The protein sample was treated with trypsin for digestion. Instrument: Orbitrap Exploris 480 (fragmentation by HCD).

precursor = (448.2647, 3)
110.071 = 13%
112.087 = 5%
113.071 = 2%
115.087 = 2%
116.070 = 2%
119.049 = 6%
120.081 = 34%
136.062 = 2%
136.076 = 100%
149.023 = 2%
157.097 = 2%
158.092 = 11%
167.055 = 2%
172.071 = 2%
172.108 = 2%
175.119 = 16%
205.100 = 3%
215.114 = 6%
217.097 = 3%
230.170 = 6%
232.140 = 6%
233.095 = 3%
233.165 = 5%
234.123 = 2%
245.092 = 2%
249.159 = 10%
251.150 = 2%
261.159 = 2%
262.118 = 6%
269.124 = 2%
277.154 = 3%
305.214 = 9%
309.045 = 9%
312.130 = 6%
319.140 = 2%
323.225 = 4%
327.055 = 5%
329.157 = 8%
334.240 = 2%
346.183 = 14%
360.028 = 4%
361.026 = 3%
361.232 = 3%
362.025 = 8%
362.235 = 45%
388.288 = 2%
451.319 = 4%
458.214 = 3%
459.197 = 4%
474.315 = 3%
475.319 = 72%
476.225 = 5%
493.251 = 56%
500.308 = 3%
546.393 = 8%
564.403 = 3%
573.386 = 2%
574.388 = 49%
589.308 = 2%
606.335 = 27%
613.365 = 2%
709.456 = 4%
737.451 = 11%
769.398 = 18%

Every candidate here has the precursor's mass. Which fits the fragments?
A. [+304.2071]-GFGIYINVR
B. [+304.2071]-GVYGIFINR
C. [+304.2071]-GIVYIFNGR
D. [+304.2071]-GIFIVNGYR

C = [+304.2071]-GIVYIFNGR. Number of matched b and y ions: 2 for A, 2 for B, 10 for C and 3 for D.

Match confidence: confident
Labelled peaks:
mz,ion
112.087,imm R-17
120.081,imm F
136.076,imm Y
158.092,y1-17
172.071,internal NG
175.119,y1
215.114,y2-17
232.140,y2
233.165,internal IF-28
234.123,internal FN-28
249.159,internal YI-28
261.159,internal IF
262.118,internal FN
277.154,internal YI
305.214,tag ion
319.140,internal FNG
329.157,y3-17
334.240,a1
346.183,y3
362.235,b1
475.319,b2
476.225,y4-17
493.251,y4
546.393,a3
574.388,b3
589.308,y5-17
606.335,y5
709.456,a4
737.451,b4
769.398,y6